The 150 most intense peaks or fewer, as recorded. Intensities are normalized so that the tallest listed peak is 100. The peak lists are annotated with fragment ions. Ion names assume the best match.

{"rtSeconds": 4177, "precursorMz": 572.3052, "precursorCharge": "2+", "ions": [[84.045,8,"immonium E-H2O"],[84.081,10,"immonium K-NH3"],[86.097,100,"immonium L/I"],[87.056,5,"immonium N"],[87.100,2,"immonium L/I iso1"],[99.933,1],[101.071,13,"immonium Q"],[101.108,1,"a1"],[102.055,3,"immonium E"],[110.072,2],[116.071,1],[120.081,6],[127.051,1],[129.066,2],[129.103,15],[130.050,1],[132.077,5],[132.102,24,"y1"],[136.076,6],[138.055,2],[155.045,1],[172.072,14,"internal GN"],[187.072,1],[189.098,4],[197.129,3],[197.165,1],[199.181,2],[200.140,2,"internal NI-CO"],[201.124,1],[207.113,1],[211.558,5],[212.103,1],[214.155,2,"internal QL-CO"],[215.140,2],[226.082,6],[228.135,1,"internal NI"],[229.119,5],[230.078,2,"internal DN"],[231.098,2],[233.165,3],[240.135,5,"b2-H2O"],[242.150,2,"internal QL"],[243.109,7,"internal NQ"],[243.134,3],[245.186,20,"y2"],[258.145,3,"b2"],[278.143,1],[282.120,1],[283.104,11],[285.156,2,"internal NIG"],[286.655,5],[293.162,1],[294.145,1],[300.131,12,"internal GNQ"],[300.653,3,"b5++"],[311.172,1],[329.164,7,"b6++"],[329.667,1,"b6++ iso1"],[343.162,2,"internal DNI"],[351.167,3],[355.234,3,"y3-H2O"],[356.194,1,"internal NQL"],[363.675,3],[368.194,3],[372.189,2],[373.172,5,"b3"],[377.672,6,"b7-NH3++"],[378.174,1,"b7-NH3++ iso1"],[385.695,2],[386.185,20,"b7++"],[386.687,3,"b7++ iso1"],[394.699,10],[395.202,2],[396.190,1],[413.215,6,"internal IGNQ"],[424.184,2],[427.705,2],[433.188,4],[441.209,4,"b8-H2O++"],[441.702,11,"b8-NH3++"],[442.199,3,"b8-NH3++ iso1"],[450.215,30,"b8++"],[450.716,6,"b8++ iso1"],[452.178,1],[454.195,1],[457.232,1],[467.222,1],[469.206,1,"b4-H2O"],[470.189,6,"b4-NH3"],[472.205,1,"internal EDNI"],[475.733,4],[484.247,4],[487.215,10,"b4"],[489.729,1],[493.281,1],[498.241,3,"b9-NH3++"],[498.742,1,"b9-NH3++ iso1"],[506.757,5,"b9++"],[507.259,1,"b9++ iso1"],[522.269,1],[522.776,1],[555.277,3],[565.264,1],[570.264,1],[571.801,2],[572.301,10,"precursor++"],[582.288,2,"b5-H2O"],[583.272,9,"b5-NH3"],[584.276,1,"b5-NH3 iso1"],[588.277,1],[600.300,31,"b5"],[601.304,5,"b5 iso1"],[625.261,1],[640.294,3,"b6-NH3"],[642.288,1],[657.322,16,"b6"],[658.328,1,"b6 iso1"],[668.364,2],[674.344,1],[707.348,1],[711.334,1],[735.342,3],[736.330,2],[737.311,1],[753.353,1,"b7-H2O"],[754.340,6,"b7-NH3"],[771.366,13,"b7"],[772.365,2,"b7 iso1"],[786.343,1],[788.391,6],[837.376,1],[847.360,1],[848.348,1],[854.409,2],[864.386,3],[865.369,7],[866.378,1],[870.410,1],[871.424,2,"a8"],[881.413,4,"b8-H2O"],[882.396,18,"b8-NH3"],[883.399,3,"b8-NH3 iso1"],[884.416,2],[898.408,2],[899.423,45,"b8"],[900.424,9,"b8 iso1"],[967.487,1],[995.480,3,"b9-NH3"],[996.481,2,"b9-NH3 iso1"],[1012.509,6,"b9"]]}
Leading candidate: KEDNIGNQLL - 0.99
Precursor mass error: +2.4 ppm; Intensity explained: 73%; Backbone bonds with an ion: 8 of 9; From protein: NF-kappa-B-repressing factor (NKRF, O15226); Protein positions: 550-559; Organism: Homo sapiens; Neutral mass: 1142.596 Da; Order not fixed by the main ion series: K1-E2

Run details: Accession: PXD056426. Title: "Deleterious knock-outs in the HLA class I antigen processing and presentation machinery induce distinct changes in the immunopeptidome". Organism: Homo sapiens. Experimental condition: strain: HAP1; material: cultured cells; extract: HLA class I immunopeptides (W6/32 immunoprecipitation). The experiment did not involve protease digestion of the sample. Acquired on Q Exactive HF with HCD.